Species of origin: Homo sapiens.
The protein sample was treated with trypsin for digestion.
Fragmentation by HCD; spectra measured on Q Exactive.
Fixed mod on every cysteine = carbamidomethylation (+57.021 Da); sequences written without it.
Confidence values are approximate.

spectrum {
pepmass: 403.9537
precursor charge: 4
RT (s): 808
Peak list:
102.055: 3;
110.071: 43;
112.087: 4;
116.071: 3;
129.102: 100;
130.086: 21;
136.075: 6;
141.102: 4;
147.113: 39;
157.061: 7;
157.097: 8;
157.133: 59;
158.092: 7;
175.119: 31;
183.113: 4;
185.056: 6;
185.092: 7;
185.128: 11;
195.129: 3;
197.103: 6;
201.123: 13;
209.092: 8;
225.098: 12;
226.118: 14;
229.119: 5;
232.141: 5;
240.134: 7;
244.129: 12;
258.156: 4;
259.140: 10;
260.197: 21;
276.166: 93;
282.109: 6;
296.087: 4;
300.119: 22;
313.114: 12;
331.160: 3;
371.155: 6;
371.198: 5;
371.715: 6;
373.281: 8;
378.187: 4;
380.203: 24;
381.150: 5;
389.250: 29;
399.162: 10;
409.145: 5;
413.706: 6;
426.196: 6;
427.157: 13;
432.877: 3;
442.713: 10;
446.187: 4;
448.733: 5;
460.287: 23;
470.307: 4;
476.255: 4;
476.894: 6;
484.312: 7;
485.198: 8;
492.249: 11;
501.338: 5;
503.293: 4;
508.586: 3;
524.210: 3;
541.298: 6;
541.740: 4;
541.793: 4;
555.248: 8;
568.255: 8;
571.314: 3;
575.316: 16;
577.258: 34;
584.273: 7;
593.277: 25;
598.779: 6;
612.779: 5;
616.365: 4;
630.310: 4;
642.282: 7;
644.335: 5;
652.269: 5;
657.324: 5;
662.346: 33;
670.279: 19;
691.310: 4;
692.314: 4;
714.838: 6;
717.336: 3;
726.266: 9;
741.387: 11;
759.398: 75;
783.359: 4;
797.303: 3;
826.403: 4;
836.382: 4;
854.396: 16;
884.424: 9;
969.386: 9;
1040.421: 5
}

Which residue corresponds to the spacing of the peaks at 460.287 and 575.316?
The gap comes to 115.029. The residue that fits is aspartate (D), residue mass 115.027.

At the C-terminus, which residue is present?
Arginine, written R.

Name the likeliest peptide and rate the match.
ALDKSDSHPSDALTR (very high, 99%)

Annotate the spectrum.
| m/z | ion |
|---|---|
| 110.071 | imm(H) |
| 112.087 | imm(R-NH3) |
| 157.097 | int(PS-CO) |
| 157.133 | a2 |
| 158.092 | y1-NH3 |
| 175.119 | y1 |
| 185.092 | int(PS) |
| 185.128 | b2 |
| 195.129 | y3^2 |
| 197.103 | int(SH-CO) |
| 201.123 | int(LD-CO) |
| 225.098 | int(SH) |
| 229.119 | int(LD) |
| 244.129 | int(DK) |
| 258.156 | y2-H2O |
| 259.140 | y2-NH3 |
| 276.166 | y2 |
| 282.109 | int(PSD-H2O) |
| 300.119 | int(PSD) |
| 331.160 | int(DKS) |
| 371.155 | int(PSDA) |
| 371.198 | y7-H2O^2 |
| 380.203 | y7^2 |
| 389.250 | y3 |
| 427.157 | int(SDSH) |
| 446.187 | int(DKSD) |
| 448.733 | y8^2 |
| 460.287 | y4 |
| 476.894 | y13^3 |
| 492.249 | y9^2 |
| 568.255 | b11-H2O^2 |
| 575.316 | y5 |
| 577.258 | b11^2 |
| 584.273 | y11-H2O^2 |
| 593.277 | y11^2 |
| 612.779 | b12^2 |
| 630.310 | b6 |
| 644.335 | y6-H2O |
| 657.324 | y12^2 |
| 662.346 | y6 |
| 714.838 | y13^2 |
| 717.336 | b7 |
| 741.387 | y7-H2O |
| 759.398 | y7 |
| 826.403 | a8 |
| 836.382 | b8-H2O |
| 854.396 | b8 |

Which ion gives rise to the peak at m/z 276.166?
At m/z 276.166 the ion is y2, which denotes the last 2 residues (TR), charge 1+.

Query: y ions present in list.
y1, y2, y3, y4, y5, y6, y7, y8, y9, y11, y12 and y13.

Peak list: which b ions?
b2, b6, b7, b8, b11 and b12.

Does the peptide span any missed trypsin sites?
Yes: after K4 (1 in all).